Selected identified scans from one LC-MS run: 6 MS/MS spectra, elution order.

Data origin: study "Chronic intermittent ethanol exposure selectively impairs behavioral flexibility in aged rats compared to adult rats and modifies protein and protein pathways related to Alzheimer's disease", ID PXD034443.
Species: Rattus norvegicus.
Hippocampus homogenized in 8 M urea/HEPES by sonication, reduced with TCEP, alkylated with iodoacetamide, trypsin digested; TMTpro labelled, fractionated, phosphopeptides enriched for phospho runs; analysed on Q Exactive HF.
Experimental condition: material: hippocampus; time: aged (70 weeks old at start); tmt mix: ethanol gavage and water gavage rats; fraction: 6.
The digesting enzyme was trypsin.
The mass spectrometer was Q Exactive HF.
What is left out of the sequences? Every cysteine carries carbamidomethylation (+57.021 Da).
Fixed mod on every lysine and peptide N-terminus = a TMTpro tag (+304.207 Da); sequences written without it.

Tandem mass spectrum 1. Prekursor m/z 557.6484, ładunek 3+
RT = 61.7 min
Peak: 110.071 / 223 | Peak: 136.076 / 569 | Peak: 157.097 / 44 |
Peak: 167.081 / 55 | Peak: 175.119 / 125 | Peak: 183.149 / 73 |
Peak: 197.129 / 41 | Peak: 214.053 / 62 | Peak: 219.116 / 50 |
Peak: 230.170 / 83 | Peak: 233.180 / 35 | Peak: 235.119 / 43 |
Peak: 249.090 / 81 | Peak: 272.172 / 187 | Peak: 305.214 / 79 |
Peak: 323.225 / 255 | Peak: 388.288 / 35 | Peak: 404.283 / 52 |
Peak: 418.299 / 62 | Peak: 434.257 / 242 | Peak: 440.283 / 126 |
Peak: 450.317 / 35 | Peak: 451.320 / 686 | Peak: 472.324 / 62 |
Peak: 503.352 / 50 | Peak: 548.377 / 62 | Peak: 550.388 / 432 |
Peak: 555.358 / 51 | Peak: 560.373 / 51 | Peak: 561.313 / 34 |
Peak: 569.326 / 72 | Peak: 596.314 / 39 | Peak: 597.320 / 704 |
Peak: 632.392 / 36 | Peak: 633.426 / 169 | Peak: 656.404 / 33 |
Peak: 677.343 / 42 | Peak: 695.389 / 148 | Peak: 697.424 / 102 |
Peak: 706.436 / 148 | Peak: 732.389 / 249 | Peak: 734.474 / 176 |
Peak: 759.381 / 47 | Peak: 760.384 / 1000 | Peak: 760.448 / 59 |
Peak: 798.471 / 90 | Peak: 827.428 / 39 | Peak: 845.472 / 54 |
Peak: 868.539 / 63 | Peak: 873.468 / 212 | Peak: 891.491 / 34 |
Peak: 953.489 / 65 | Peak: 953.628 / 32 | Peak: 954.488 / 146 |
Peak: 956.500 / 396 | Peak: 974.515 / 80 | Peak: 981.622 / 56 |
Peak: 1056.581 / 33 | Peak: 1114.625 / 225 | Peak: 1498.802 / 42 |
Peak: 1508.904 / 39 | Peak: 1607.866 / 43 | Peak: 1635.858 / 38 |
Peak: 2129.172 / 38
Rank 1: EYYITM[Oxidation]VK [firm, 99%]
Residues whose order the peaks leave open: none
Fragment matches: 136.08 (immonium Y), 249.09 (internal-TM[Oxidation]), 305.21 (tag ion), 434.26 (b1), 451.32 (y1), 550.39 (y2), 569.33 (a2), 597.32 (b2), 633.43 (y3-CH4SO), 697.42 (y3), 732.39 (a3), 734.47 (y4-CH4SO), 760.38 (b3), 798.47 (y4), 845.47 (a4), 873.47 (b4), 956.50 (b5-H2O), 974.52 (b5)

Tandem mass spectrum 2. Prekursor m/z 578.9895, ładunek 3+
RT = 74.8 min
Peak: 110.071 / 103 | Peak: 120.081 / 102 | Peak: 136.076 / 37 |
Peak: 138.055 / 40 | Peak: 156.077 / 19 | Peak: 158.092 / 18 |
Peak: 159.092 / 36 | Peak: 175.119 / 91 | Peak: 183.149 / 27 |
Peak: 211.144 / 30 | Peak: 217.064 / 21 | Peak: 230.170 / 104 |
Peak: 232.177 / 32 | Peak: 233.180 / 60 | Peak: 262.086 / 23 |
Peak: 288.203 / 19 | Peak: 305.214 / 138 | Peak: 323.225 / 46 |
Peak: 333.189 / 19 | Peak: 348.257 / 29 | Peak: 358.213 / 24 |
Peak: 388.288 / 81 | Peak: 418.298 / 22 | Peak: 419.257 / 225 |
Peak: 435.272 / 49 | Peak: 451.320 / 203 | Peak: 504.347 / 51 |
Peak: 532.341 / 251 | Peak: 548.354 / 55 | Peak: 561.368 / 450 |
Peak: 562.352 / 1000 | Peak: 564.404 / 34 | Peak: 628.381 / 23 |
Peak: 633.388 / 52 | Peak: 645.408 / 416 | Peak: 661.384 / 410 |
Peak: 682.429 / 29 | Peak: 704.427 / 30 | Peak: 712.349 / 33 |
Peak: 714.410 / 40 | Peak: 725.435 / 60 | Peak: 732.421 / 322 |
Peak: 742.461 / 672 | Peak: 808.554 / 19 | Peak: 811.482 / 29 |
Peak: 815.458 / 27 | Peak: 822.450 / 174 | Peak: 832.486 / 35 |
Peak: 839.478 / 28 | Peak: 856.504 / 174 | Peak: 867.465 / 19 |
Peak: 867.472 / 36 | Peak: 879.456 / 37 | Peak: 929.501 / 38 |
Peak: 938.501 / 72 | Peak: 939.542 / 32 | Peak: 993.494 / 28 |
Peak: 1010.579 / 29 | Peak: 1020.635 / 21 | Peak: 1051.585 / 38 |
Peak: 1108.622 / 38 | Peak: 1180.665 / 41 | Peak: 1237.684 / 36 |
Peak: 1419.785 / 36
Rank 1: NLEAM[Oxidation]NPPLFLR [firm, 99%]
Protein match: Ubiquitin conjugation factor E4 A (Ube4a, Q6P7A2)
Residues whose order the peaks leave open: none
Fragment matches: 120.08 (immonium F), 158.09 (y1-NH3), 175.12 (y1), 183.15 (internal-PL-CO), 211.14 (internal-PL), 262.09 (internal-M[Oxidation]N), 288.20 (y2), 305.21 (tag ion), 358.21 (internal-PLF), 419.26 (b1), 435.27 (y3), 504.35 (a2), 532.34 (b2), 548.35 (y4), 628.38 (y5-NH3), 633.39 (a3), 645.41 (y5), 661.38 (b3), 704.43 (a4), 714.41 (b4-H2O), 725.44 (y6-NH3), 732.42 (b4), 742.46 (y6), 815.46 (b5-CH4SO), 839.48 (y7-NH3), 856.50 (y7), 879.46 (b5), 929.50 (b6-CH4SO), 939.54 (y8-CH4SO), 993.49 (b6), 1010.58 (y9-CH4SO)

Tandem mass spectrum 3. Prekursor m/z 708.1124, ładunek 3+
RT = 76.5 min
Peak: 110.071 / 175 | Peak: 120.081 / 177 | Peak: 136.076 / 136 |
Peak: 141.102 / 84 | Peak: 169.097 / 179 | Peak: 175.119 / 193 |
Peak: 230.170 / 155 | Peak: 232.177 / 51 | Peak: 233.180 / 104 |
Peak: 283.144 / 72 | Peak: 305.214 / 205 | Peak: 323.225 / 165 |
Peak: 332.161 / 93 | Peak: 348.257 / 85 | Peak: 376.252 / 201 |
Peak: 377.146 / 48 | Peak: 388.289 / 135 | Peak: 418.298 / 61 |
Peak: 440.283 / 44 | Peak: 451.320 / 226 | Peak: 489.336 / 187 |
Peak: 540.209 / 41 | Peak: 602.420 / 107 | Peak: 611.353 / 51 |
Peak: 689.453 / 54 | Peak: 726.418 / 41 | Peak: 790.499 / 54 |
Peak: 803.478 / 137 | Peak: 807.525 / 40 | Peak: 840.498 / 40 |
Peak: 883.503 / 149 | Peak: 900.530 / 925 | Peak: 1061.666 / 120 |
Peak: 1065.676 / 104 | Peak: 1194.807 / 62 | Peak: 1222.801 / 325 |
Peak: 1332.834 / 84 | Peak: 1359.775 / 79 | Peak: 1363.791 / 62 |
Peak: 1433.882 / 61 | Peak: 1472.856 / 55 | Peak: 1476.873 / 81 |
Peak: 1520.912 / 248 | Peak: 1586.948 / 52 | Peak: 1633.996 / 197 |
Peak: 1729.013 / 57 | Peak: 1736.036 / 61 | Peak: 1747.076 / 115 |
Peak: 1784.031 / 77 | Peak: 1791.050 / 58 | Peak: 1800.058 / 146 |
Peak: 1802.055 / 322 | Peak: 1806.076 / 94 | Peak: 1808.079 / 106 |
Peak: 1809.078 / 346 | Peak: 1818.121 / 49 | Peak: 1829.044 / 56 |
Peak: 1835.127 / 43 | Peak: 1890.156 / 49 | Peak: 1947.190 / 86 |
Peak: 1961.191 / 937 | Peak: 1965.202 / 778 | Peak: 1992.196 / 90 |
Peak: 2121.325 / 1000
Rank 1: AILSTKPPGTFLLR [firm, 99%]
Protein match: Signal transducer and activator of transcription 3 (Stat3, P52631)
Residues whose order the peaks leave open: P8-L12
Fragment matches: 120.08 (immonium F), 175.12 (y1), 305.21 (tag ion), 348.26 (a1), 376.25 (b1), 489.34 (b2), 602.42 (b3), 689.45 (b4), 790.50 (b5), 803.48 (y7), 883.50 (y8-NH3), 900.53 (y8), 1061.67 (precursor 2+), 1194.81 (a6), 1222.80 (b6), 1332.83 (y9), 1433.88 (y10), 1520.91 (y11), 1634.00 (y12), 1747.08 (y13), 1835.13 (b12)

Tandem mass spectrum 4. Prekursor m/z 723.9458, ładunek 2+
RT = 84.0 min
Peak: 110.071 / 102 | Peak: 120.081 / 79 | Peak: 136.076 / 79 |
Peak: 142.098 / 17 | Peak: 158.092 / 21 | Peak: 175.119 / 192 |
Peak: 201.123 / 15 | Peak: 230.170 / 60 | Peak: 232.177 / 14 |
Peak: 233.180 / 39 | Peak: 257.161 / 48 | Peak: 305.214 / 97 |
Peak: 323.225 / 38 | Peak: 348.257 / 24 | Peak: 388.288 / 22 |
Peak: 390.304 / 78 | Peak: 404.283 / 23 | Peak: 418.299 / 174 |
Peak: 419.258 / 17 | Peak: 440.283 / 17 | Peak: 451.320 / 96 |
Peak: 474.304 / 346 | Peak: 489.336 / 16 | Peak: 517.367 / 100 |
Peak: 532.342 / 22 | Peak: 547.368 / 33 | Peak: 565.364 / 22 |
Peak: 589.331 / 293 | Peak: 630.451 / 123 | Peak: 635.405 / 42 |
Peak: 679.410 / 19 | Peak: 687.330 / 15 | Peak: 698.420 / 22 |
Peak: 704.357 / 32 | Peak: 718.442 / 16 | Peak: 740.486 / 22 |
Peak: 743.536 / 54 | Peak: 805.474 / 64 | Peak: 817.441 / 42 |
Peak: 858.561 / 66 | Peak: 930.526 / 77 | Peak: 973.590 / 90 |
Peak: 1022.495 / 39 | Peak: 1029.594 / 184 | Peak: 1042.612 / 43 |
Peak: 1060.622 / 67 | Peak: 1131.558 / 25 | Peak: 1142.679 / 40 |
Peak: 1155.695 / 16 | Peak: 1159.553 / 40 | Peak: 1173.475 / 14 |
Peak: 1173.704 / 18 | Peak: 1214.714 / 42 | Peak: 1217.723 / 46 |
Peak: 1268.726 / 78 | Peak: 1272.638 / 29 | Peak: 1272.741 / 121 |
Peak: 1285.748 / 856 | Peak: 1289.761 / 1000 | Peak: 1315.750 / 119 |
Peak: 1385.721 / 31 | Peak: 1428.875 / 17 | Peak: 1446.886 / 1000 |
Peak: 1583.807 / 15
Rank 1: IVLIDDSIVR [firm, 99%]
Protein match: Amidophosphoribosyltransferase (Ppat, P35433)
Residues whose order the peaks leave open: none
Fragment matches: 158.09 (y1-NH3), 175.12 (y1), 257.16 (y2-NH3), 305.21 (tag ion), 390.30 (a1), 418.30 (b1), 474.30 (y4), 517.37 (b2), 589.33 (y5), 630.45 (b3), 687.33 (y6-NH3), 704.36 (y6), 743.54 (b4), 817.44 (y7), 858.56 (b5), 930.53 (y8), 973.59 (b6), 1029.59 (y9), 1042.61 (b7-H2O), 1060.62 (b7), 1155.70 (b8-H2O), 1173.70 (b8), 1446.89 (precursor)

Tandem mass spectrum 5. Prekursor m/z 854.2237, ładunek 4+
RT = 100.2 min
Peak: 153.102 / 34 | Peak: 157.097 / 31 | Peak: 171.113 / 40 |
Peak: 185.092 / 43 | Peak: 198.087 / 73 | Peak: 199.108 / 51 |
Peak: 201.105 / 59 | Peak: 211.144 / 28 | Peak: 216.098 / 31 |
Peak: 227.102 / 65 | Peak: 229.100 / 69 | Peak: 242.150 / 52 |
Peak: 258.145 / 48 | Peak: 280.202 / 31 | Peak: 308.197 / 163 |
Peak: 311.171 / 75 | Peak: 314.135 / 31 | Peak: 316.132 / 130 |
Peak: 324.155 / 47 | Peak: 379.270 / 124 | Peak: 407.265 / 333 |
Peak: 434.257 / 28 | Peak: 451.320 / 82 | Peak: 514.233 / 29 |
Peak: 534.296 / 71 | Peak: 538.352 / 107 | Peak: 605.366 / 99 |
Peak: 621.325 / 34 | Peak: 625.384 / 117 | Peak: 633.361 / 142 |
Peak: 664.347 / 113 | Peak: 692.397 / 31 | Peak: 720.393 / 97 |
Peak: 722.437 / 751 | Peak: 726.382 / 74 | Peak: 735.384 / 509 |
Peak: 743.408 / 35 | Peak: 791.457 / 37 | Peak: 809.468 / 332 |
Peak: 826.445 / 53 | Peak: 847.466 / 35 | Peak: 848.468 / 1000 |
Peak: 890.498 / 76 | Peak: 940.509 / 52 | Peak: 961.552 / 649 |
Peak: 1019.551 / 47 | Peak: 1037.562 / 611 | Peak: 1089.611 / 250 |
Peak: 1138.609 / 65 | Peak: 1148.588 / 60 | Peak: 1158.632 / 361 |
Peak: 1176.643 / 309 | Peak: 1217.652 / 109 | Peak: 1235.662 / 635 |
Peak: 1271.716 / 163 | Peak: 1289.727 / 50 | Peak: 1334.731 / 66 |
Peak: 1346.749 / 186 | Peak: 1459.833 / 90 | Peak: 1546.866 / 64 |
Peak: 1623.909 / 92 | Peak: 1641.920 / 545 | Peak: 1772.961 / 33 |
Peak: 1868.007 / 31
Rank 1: ETEALLQSIGISPEPPLVPTPMSPSSK [firm, 99%]
Residues whose order the peaks leave open: T2-E3, P13-E14, P15-L17
Fragment matches: 157.10 (internal-SP-CO), 171.11 (internal-IG), 185.09 (internal-SP), 198.09 (internal-QS-H2O), 199.11 (internal-PT), 201.11 (internal-PM-CO), 211.14 (internal-PL), 216.10 (internal-QS), 227.10 (internal-PE), 229.10 (internal-PM), 242.15 (internal-LQ), 258.15 (internal-SIG), 308.20 (internal-PPL), 314.14 (internal-SPE), 316.13 (internal-PMS), 324.16 (internal-PEP), 407.27 (internal-PPLV), 434.26 (b1), 451.32 (y1), 514.23 (internal-PTPMS), 538.35 (y2), 605.37 (internal-PPLVPT), 625.38 (y3), 633.36 (internal-PEPPLV), 664.35 (b3), 722.44 (y4), 735.38 (b4), 791.46 (y5-H2O), 809.47 (y5), 848.47 (b5), 940.51 (y6), 961.55 (b6), 1019.55 (y7-H2O), 1037.56 (y7), 1089.61 (b7), 1138.61 (y8), 1158.63 (b8-H2O), 1176.64 (b8), 1217.65 (y9-H2O), 1235.66 (y9), 1271.72 (b9-H2O), 1289.73 (b9), 1334.73 (y10), 1346.75 (b10), 1459.83 (b11), 1546.87 (b12), 1623.91 (y13-H2O), 1641.92 (y13), 1772.96 (b14), 1868.01 (y15)

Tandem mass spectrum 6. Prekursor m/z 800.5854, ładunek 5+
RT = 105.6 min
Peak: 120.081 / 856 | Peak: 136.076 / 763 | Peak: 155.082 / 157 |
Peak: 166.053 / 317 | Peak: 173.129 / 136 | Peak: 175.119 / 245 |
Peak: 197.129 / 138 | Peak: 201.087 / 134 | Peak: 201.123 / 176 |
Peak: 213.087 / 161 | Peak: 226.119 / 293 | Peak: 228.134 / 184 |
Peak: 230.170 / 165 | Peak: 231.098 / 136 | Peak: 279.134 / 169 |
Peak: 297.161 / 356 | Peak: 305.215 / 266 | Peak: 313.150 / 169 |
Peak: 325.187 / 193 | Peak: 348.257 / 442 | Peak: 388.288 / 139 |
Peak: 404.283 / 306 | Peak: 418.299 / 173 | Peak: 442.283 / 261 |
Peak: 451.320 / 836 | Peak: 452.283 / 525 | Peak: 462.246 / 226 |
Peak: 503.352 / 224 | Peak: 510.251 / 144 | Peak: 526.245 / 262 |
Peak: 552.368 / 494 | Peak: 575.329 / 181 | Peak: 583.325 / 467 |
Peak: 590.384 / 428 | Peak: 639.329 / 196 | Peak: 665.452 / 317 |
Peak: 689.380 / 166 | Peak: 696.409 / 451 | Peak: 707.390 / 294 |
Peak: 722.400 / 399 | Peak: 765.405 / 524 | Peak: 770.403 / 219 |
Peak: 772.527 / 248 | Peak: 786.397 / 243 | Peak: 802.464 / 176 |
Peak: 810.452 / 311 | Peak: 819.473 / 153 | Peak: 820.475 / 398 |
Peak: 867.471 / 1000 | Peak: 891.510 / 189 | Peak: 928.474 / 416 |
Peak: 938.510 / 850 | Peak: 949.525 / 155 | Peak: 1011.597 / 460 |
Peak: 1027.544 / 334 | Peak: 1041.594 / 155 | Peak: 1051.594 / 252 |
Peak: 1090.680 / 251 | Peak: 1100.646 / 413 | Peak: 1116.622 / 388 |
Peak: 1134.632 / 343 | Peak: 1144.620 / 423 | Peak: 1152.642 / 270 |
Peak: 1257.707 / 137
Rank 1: FMLNGALTIGTMDGANVEMAEEAGEENLFIFGM[Oxidation]R [good, 85%]; alternatively something unlisted [speculative, 15%]
Residues whose order the peaks leave open: I9-L28, F31-M33
Fragment matches: 120.08 (immonium F), 175.12 (y1), 305.22 (tag ion), 452.28 (b1), 462.25 (y4-CH4SO), 526.25 (y4), 575.33 (y5-CH4SO), 583.33 (b2), 639.33 (y5), 696.41 (b3), 722.40 (y6-CH4SO), 786.40 (y6), 810.45 (b4), 867.47 (b5), 938.51 (b6), 949.53 (y8-CH4SO), 1051.59 (b7), 1134.63 (b8-H2O), 1152.64 (b8)